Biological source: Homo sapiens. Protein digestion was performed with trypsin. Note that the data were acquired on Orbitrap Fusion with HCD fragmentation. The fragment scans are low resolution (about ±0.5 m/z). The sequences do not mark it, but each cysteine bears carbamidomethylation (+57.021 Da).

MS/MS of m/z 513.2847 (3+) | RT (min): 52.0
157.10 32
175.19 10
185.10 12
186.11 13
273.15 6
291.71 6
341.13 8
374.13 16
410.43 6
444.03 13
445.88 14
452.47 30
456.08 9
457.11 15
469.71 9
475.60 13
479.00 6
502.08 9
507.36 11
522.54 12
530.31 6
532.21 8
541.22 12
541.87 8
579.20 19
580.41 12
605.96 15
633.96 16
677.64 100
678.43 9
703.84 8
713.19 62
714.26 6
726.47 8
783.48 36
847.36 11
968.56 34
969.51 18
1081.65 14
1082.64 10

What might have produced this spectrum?
LASGKLGKGFGAFER (very strong, 99%)

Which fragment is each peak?
y1 at 175.19 | y4 at 522.54 | y5 at 579.20 | y6 at 726.47 | y7 at 783.48 | y9 at 968.56 | y10 at 1081.65 | y10++ at 541.22 | y12++ at 633.96 | y13++ at 677.64 | y14++ at 713.19 | b2 at 185.10 | b5 at 457.11 | a2 or y1-H2O at 157.10 | p-H2O+++ at 507.36 | y9 isotope at 969.51 | y10 isotope at 1082.64

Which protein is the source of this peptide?
Protein AATF (AATF, Q9NY61), residues 376 to 390.